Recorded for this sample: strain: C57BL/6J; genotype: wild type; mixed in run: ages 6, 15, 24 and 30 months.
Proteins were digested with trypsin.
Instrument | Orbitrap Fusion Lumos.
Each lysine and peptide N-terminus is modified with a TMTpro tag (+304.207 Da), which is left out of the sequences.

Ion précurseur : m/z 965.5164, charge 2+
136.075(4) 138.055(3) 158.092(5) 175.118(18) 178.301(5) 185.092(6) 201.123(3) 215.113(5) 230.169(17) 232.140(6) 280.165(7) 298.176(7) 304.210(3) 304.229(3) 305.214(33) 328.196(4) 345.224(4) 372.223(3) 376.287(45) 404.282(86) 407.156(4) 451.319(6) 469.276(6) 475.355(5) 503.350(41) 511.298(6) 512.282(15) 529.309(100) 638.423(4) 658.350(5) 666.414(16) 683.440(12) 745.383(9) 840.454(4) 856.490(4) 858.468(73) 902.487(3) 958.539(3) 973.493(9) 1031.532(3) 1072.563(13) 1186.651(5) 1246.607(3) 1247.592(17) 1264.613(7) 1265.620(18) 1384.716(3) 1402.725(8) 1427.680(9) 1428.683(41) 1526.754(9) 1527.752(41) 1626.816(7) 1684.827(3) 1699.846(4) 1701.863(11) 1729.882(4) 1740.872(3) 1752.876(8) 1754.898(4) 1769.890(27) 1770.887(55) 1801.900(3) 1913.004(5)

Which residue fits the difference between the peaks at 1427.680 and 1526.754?
The gap amounts to 99.074; the matching residue is valine (V) at residue mass 99.068.

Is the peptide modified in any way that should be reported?
The answer is yes: oxidation to kynurenine on W4.

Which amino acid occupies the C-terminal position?
R (arginine).

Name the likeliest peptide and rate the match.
{"VVYW[Trp->Kynurenin]TDISEPSIGR": "90%"}

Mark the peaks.
136.075 (Imm-Y) | 158.092 (y1-NH3+) | 175.118 (y1+) | 185.092 (int PS) | 201.123 (int IS) | 215.113 (y2-NH3+) | 232.140 (y2+) | 280.165 (int PSI-H2O) | 298.176 (int PSI) | 305.214 (intact tag) | 328.196 (y3-NH3+) | 345.224 (y3+) | 376.287 (a1+) | 404.282 (b1+) | 407.156 (int W[Trp->Kynurenin]TD) | 475.355 (a2+) | 503.350 (b2+) | 511.298 (y5-H2O+) | 512.282 (y5-NH3+) | 529.309 (y5+) | 638.423 (a3+) | 658.350 (y6+) | 666.414 (b3+) | 745.383 (y7+) | 840.454 (y8-H2O+) | 856.490 (b4+) | 858.468 (y8+) | 973.493 (y9+) | 1072.563 (b6+) | 1246.607 (y11-H2O+) | 1247.592 (y11-NH3+) | 1264.613 (y11+) | 1427.680 (y12+) | 1526.754 (y13+)

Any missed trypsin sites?
The peptide contains none.

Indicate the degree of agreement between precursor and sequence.
That is an error of +0.7 ppm, since the calculated m/z is 965.5157.

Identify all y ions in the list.
y1, y2, y3, y5, y6, y7, y8, y9, y11, y12 and y13.